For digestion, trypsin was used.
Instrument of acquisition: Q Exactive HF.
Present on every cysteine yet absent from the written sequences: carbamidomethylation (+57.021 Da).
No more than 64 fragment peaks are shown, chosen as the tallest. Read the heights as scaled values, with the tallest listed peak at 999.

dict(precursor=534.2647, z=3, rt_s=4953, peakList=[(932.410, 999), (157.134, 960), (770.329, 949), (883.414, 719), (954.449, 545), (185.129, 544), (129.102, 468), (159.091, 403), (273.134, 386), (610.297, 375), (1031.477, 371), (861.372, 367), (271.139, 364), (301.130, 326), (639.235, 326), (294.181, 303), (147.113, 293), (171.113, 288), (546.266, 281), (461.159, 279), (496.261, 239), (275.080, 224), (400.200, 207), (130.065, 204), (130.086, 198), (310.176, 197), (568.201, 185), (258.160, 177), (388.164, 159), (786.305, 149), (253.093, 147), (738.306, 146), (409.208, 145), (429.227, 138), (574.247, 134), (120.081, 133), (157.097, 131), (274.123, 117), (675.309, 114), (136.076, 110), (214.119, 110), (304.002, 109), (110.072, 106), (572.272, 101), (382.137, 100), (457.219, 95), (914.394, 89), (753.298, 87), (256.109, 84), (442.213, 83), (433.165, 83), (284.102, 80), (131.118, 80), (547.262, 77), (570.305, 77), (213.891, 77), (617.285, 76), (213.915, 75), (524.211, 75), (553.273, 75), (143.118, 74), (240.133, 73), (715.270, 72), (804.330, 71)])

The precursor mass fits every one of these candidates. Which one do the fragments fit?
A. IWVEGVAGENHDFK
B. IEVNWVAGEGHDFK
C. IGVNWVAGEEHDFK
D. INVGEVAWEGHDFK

It is C, IGVNWVAGEEHDFK. Count of matched b and y ions: 4 for A, 4 for B, 10 for C and 4 for D.

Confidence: confident, 99%
Ions assigned:
* 147.113 = y1
* 294.181 = y2
* 409.208 = y3
* 546.266 = y4
* 675.309 = y5
* 861.372 = y7
* 932.410 = y8
* 1031.477 = y9
* 171.113 = b2
* 570.305 = b5
* 129.102 = y1-H2O
* 130.086 = y1-NH3
* 914.394 = y8-H2O
* 553.273 = b5-NH3
* 143.118 = a2
* 271.139 = internal-GVN
* 382.137 = internal-EHD
* 400.200 = internal-VNW
* 457.219 = internal-GVNW
* 110.072 = imm(H)
* 120.081 = imm(F)
* 159.091 = imm(W)